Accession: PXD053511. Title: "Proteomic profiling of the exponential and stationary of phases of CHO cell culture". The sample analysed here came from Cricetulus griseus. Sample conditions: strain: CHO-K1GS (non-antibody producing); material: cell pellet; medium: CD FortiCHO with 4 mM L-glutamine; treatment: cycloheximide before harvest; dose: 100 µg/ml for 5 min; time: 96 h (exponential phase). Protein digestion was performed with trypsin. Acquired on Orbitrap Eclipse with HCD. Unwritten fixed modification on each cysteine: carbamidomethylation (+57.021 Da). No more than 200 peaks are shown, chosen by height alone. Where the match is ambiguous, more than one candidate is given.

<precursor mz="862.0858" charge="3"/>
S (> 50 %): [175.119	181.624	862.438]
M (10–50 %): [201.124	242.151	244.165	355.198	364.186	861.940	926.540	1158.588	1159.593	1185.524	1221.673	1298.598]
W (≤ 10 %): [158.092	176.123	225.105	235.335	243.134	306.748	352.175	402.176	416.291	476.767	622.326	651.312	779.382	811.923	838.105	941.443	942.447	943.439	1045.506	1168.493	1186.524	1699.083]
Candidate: VTYVDFLAYDVLDQYQMFEPK
Confidence: 0.90
Other candidates: n/a
Modified residues: none; Formula: C122H174N24O36S; Theoretical neutral mass: 2583.2243 Da; Mass error: +4.3 ppm; Share of listed intensity explained: 21%; Backbone bonds with an ion: 8 of 20; Residues the ladder does not order: V1-T2, V4-V11, D13-Q14, M17-E19, P20-K21
Marked peaks: b2 (201.124), y2 (244.165), y3-H2O (355.198), b3 (364.186), y5 (651.312), y6 (779.382), y7 (942.447), y9-NH3 (1168.493), y9 (1185.524), y9 13C (1186.524), y10 (1298.598)